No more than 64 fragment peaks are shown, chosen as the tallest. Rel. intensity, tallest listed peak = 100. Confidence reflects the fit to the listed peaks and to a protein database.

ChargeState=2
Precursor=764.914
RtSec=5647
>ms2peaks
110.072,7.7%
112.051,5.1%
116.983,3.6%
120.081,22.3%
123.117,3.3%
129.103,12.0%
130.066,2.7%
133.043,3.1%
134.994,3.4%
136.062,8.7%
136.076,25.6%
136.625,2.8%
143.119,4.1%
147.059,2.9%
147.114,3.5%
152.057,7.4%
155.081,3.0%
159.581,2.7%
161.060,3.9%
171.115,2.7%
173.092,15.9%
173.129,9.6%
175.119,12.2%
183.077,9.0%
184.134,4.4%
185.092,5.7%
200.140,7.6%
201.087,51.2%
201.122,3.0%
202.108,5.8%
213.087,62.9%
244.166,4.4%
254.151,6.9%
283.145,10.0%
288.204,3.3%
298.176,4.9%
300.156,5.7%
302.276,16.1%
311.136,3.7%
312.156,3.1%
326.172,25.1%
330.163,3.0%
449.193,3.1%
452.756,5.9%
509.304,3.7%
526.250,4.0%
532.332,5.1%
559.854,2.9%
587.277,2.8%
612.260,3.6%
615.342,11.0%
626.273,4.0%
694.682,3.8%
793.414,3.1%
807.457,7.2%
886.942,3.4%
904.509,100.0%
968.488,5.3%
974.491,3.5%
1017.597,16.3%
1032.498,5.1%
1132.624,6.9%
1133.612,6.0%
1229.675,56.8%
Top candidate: EAVPDIPFQMLLR
Est. probability: 99%
Modified residues: none; Chemical formula: C70H113N17O19S; Theoretical neutral mass: 1527.8119 Da; Explained intensity: 65%; Taxon: Ectocarpus siliculosus; Stretches of unproven order: E1-A2, F8-Q9, M10-L11
Fragment ions: y1 +R (175.119) | y2 +L (288.204) | y4 +ML (532.332) | y6 +FQ (807.457) | y7 +P (904.509) | y7++ (452.756) | y8 +I (1017.597) | y8++ (509.304) | y9 +D (1132.624) | y10 +P (1229.675) | y10++ (615.342) | b2 +EA (201.087) | b3 +V (300.156) | b2-H2O (183.077) | a2 (173.092) | int(AV-CO) (143.119) | int(AV) (171.115) | int(PD-CO) (185.092) | int(PD) (213.087) | int(VPD) (312.156) | int(PDI) (326.172) | F immonium (120.081)

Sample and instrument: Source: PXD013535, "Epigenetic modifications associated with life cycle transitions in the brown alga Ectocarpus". The sample was obtained from Ectocarpus siliculosus. The sample: strain: Ec32; material: histones from isolated nuclei; extract: acid-extracted histones, SDS-PAGE gel band, protease digest. Cleaved with trypsin. Fragmentation: HCD; instrument: Q Exactive HF-X.